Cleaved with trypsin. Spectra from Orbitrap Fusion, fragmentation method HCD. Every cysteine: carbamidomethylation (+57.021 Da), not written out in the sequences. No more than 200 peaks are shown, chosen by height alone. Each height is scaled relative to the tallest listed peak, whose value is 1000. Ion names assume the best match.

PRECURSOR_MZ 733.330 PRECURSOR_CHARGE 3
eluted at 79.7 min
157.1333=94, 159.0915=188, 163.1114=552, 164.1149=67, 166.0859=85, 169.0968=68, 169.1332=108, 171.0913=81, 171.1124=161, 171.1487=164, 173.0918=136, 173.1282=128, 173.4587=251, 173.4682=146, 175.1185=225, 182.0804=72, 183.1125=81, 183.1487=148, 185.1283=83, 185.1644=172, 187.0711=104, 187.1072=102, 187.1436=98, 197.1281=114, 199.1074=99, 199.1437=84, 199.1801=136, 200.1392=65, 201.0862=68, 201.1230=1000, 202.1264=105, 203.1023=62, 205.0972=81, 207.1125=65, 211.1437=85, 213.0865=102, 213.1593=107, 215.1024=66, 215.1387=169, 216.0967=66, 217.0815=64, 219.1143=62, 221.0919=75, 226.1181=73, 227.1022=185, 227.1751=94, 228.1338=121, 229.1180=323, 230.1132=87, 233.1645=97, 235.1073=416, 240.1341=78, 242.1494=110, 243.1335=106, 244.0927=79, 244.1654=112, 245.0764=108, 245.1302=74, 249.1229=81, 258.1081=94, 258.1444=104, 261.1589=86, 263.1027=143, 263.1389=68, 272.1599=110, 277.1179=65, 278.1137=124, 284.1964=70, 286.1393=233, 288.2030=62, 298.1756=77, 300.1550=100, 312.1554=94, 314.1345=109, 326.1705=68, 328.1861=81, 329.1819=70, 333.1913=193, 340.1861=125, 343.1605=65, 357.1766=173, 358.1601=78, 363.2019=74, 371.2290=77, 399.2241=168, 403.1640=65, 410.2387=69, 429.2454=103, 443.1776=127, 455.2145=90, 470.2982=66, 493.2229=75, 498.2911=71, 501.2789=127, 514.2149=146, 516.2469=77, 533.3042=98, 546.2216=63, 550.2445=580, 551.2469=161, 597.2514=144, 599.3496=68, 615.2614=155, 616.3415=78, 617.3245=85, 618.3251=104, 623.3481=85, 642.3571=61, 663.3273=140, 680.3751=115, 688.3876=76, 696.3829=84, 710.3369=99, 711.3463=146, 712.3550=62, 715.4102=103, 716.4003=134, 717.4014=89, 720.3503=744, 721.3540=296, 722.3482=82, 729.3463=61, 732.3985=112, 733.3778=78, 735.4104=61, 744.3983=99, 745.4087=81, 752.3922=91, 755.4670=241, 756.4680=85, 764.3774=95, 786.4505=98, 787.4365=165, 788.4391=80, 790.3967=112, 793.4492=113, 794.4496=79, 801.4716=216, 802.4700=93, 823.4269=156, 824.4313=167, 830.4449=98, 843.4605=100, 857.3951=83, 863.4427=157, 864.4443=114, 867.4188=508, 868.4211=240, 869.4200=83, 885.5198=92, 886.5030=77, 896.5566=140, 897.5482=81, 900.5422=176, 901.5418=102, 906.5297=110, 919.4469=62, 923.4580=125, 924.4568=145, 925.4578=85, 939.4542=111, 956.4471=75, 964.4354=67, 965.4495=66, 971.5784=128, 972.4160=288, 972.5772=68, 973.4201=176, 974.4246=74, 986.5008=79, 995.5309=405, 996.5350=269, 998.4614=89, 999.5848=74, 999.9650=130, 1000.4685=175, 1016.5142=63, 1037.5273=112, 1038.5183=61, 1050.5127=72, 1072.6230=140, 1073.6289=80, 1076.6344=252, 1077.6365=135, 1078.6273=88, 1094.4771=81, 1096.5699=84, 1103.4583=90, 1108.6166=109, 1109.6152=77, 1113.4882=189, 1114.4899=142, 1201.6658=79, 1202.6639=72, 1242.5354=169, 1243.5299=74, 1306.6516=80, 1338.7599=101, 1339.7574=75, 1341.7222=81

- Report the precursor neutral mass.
  Taking the proton mass 1.00728 off the m/z and then multiplying by 3 gives 2196.968 Da.

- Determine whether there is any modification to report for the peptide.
  No modification to report.

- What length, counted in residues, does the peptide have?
  The peptide is 19 residues long.

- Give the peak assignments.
  imm(W) at 159.0915 | a2 at 201.1230 | a2 isotope at 202.1264 | GIG internal at 228.1338 | b2 at 229.1180 | a3 at 298.1756 | PTD internal at 314.1345 | b3 at 326.1705 | y2 at 333.1913 | LED internal at 358.1601 | PTDE internal at 443.1776 | y3 at 493.2229 | PTDEA internal at 514.2149 | y4 at 550.2445 | y4 isotope at 551.2469 | PTDEAT internal at 615.2614 | y5 at 663.3273 | y6 at 720.3503 | y6 isotope at 721.3540 | y7 at 867.4188 | y7 isotope at 868.4211 | y7 2nd isotope at 869.4200 | b9 at 956.4471 | y8 at 998.4614 | y9 at 1113.4882 | y9 isotope at 1114.4899 | y10 at 1242.5354 | y10 isotope at 1243.5299

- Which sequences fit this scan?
  DIPTDEATLEDMFGIGCWK
Certainty: 0.99
Next best: nothing close

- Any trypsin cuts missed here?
  There are none.

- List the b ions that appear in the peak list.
  b2, b3 and b9.